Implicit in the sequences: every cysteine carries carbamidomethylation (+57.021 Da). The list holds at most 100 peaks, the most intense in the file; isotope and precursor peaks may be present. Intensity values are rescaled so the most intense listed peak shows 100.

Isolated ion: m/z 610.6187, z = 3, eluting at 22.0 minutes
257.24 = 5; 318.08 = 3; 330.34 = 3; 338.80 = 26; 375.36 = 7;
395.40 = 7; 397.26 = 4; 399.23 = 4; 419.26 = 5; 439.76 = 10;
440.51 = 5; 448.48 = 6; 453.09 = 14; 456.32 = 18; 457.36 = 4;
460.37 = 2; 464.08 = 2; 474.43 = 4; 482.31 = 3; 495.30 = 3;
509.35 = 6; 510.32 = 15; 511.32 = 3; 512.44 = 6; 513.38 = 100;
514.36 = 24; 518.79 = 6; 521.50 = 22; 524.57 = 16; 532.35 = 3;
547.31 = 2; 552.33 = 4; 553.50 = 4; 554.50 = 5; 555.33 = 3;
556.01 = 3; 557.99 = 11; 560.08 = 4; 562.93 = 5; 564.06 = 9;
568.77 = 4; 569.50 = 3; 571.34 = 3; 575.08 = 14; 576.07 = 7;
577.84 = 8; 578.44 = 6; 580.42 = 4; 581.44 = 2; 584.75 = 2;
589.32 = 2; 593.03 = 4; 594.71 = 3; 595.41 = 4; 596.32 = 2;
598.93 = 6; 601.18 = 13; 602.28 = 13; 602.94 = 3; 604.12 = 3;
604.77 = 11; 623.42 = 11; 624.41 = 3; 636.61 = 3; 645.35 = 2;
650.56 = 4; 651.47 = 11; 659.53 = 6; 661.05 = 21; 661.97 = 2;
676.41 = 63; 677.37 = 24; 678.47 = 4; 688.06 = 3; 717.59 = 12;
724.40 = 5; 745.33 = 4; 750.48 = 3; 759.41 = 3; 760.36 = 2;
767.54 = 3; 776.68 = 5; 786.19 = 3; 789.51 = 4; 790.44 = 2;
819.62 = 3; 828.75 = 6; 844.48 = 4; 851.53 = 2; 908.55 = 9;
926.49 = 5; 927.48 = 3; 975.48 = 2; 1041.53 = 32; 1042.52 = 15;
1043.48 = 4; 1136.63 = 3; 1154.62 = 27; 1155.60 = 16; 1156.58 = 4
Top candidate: SGDHIITSDDLYGGSHR
Probability: 0.99
Modifications: none
Elemental formula: C76H116N24O29
Calculated monoisotopic mass: 1828.8340 Da
Precursor error: +0.1 ppm
Cleavages seen: 11 of 16
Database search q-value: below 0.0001
Assigned peaks: y3 = 399.23, y4 = 456.32, y5 = 513.38, y6 = 676.41, y6^2 = 338.80, y7 = 789.51, y8^2 = 453.09, y12^2 = 661.05, y13^2 = 717.59, y14^3 = 524.57, b4 = 397.26, b6 = 623.42, b7 = 724.40, b9 = 926.49, b10 = 1041.53, b10^2 = 521.50, b11 = 1154.62, b11^2 = 577.84, y5-H2O = 495.30, b9-H2O = 908.55, b5 or y9^2 = 510.32, y4 iso1 = 457.36, y5 iso1 = 514.36, b6 iso1 = 624.41, y6 iso1 = 677.37, y7 iso1 = 790.44, b9 iso1 = 927.48, b10 iso1 = 1042.52, b11 iso1 = 1155.60

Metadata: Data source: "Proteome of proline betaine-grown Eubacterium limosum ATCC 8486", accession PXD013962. The biological material was derived from Eubacterium limosum. Sample conditions: strain: ATCC 8486; material: cells; medium: defined medium with 50 mM proline betaine; treatment: growth substrate proline betaine. The proteins were cleaved with trypsin. Spectrometer: Orbitrap Fusion. Fragment m/z values are accurate only to about 0.5.